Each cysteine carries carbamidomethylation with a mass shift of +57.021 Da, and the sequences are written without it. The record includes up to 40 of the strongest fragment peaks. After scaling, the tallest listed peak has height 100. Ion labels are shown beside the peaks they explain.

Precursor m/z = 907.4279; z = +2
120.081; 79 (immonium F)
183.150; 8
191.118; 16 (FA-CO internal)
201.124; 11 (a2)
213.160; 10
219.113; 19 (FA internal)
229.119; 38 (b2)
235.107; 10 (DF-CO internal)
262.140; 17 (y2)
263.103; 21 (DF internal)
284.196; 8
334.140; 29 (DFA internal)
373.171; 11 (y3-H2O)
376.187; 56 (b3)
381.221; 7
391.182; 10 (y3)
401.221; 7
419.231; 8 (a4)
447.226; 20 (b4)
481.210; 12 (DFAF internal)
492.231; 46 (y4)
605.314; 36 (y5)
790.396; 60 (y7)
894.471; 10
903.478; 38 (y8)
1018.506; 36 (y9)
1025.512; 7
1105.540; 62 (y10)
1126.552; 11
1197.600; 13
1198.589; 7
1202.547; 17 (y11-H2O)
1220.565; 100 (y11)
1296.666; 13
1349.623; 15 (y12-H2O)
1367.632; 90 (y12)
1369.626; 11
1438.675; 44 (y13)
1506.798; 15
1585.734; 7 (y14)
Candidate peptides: {"LDFAFDSDLGQLTEDK": "99%"}
PTMs: none | Molecular formula: C80H120N18O30 | Cleavages seen: 12 of 15 | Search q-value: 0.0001

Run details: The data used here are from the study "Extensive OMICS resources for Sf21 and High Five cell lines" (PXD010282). The study covers Spodoptera frugiperda and Trichoplusia ni. Recorded for this sample: strain: High Five; material: cells; extract: tryptic peptides, high pH reversed-phase prefractionated; method: MaxQuant Andromeda peak list, HCD FTMS. The proteins were cleaved with trypsin. Processing: isotope clusters collapsed and converted to charge 1; other peaks left as measured.